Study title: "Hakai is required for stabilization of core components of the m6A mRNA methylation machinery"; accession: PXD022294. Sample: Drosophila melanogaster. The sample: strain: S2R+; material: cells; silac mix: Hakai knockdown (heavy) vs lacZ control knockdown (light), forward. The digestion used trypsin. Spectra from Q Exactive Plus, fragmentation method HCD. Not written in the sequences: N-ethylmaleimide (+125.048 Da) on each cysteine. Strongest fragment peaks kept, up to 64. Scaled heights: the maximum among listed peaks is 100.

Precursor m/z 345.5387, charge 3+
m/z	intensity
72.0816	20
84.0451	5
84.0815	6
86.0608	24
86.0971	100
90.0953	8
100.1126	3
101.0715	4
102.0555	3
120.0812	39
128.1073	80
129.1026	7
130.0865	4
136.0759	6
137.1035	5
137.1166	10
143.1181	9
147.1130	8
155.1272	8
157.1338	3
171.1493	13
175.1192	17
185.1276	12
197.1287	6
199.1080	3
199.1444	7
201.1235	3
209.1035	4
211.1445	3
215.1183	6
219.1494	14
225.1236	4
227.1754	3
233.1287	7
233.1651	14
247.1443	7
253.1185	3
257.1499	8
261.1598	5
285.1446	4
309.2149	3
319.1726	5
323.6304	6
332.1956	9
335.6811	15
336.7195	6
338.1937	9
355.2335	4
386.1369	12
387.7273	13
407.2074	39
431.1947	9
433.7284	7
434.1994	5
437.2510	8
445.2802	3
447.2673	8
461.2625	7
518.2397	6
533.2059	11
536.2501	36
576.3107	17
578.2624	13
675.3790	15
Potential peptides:
- LFVVEGSKR, probability 99%
Modifications: none
Elemental formula: C47H79N13O13
Monoisotopic mass: 1033.5920 Da
Precursor mass error: +2.2 ppm
Cleavages seen: 6 of 8
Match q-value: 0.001
Observed mass: 1033.594 Da
Order taken from the database: G6-K8
Fragment annotation: {"72.0816": "imm V", "84.0451": "imm E-18", "84.0815": "imm K-17", "86.0971": "imm L/I", "102.0555": "imm E", "120.0812": "imm F", "175.1192": "y1", "233.1651": "a2", "261.1598": "b2", "338.1937": "y6^2", "387.7273": "y7^2", "447.2673": "y4", "461.2625": "y8^2", "576.3107": "y5", "675.3790": "y6"}